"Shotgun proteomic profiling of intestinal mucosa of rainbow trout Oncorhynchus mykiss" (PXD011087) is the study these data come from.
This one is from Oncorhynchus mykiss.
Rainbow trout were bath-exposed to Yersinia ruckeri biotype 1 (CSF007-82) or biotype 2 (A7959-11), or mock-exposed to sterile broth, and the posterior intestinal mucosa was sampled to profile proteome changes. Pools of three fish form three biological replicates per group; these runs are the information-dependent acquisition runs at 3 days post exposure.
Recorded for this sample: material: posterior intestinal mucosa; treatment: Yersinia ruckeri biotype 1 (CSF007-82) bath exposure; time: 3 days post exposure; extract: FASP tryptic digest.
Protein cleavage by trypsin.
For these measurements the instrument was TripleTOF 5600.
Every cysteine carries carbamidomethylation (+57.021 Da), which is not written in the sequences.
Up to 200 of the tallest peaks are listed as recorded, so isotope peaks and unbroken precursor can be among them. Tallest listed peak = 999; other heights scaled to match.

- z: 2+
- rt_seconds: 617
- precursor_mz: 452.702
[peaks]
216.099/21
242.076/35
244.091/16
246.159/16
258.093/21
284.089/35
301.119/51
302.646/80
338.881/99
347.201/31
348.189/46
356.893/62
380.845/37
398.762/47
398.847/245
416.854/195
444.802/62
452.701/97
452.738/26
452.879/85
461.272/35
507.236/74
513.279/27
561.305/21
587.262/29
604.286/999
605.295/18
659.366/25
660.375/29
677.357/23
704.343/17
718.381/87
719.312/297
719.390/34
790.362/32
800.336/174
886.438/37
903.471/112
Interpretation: NADPCTAR (0.99)
Explained intensity: 52%
What each peak is: 604.286: y5 | 719.312: y6 | 452.701: precursor++ | 302.646: y5++ | 507.236: y4 | 301.119: b3 | 284.089: b3-NH3 | 790.362: y7 | 347.201: y3 | 587.262: y5-NH3 | 258.093: internal PC | 246.159: y2